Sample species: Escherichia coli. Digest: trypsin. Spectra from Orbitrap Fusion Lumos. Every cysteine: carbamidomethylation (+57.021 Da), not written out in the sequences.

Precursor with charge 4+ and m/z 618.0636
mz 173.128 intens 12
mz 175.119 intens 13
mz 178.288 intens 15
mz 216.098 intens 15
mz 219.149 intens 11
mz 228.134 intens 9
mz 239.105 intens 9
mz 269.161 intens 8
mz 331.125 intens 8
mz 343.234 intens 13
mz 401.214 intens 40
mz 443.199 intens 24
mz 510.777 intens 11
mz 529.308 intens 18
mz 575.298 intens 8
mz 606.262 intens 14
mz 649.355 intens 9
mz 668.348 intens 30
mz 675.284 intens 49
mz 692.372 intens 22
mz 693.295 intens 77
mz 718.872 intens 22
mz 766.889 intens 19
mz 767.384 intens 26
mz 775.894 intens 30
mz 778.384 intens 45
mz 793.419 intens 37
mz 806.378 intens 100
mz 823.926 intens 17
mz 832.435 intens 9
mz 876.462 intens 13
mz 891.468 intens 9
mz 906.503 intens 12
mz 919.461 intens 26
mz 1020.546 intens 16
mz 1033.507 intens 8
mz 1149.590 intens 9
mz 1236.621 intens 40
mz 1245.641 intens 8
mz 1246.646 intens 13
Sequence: RGNDYSILNTVSENLTYKPER
Chance of being right: 0.99
Molecular formula: C106H169N31O37 | Mass error: -1.7 ppm | Bond coverage: 16 of 20 | Protein match: Argininosuccinate synthase (argG, Q8X9M0) | Species: Escherichia coli | Neutral mass: 2468.225 Da
Fragment annotation:
806.378,b7
693.295,b6
675.284,b6-H2O
778.384,a7
401.214,y3
1236.621,y10
793.419,y6
668.348,y11++
775.894,y13++
919.461,b8
767.384,y13-NH3++
443.199,b4
692.372,y5
718.872,y12++
766.889,y13-H2O++
529.308,y4
823.926,y14-NH3++
1020.546,y8
216.098,NT internal
606.262,b5
175.119,y1
906.503,y7
510.777,y8++
228.134,LN internal
891.468,a8
1149.590,y9
832.435,y14++
575.298,y9++
1033.507,b9
331.125,SEN internal